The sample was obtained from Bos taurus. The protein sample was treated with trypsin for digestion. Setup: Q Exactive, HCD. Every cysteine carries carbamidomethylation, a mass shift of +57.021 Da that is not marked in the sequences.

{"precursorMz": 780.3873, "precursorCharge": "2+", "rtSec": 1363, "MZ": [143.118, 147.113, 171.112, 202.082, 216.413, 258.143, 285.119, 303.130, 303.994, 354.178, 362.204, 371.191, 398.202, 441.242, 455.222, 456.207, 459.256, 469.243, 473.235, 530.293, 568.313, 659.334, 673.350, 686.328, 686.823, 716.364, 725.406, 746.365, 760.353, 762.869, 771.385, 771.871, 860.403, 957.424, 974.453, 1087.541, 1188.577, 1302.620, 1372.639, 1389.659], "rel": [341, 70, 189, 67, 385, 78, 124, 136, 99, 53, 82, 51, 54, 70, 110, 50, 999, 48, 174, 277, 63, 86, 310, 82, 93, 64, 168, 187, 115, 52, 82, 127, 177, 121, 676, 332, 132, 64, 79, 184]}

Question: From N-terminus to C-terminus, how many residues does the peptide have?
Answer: A total of 15 residues.

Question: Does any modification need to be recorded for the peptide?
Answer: No, none.

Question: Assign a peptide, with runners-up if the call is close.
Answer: AVSNTINNSEAPSQK
Reliability: confident

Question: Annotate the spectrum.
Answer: 143.118 = a2+, 147.113 = y1+, 171.112 = b2+, 202.082 = int. SN, 258.143 = b3+, 285.119 = int. SNT-H2O, 303.130 = int. SNT, 354.178 = b4-H2O+, 362.204 = y3+, 441.242 = y4-H2O+, 455.222 = b5-H2O+, 456.207 = b5-NH3+, 459.256 = y4+, 473.235 = b5+, 530.293 = y5+, 568.313 = b6-H2O+, 659.334 = y6+, 686.328 = y13-H2O++, 686.823 = y13-NH3++, 746.365 = y7+, 771.385 = precursor-H2O++, 771.871 = precursor-NH3++, 860.403 = y8+, 957.424 = y9-NH3+, 974.453 = y9+, 1087.541 = y10+, 1188.577 = y11+, 1302.620 = y12+, 1372.639 = y13-NH3+, 1389.659 = y13+